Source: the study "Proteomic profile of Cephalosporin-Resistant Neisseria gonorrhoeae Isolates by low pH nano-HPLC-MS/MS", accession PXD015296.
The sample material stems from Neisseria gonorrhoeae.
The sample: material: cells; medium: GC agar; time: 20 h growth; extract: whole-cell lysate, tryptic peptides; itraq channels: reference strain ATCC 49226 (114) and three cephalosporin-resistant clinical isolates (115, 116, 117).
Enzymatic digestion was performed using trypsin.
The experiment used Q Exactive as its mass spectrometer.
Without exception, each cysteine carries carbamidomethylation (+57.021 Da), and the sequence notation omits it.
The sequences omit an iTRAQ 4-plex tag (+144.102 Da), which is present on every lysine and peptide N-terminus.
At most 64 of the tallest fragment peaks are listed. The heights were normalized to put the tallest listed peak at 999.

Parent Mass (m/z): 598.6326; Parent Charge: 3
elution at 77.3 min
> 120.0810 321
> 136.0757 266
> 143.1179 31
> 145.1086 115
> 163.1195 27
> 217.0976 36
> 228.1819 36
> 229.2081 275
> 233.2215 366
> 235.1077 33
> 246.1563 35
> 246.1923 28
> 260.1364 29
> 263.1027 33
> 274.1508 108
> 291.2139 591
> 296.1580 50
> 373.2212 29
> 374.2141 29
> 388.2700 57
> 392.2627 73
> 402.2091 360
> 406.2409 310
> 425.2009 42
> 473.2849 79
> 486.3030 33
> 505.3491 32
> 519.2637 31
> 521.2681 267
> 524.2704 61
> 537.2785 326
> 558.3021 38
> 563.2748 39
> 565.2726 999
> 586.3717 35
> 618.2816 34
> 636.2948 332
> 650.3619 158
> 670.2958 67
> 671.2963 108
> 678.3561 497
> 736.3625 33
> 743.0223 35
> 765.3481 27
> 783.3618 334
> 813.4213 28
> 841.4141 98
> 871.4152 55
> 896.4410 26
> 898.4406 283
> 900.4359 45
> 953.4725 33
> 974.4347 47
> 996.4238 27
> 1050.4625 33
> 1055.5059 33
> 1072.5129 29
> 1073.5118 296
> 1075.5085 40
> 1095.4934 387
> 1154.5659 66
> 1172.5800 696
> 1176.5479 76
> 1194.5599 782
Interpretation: EQYIYGIFDDDK (0.99)
PTMs: only the fixed ones | Formula: C77[13C]6H120N16[15N]2O26 | Calculated mass: 1792.8763 Da | Matched intensity: 57% | Order not shown by the fragments: none
Peak annotations:
120.0810 imm(F)
136.0757 imm(Y)
145.1086 tag ion
235.1077 int FD-CO
246.1563 a1
263.1027 int FD
274.1508 b1
291.2139 y1
374.2141 a2
402.2091 b2
406.2409 y2
521.2681 y3
537.2785 a3
565.2726 b3
618.2816 y4-H2O
636.2948 y4
650.3619 a4
678.3561 b4
765.3481 y5-H2O
783.3618 y5
813.4213 a5
841.4141 b5
896.4410 y6
898.4406 b6
953.4725 y7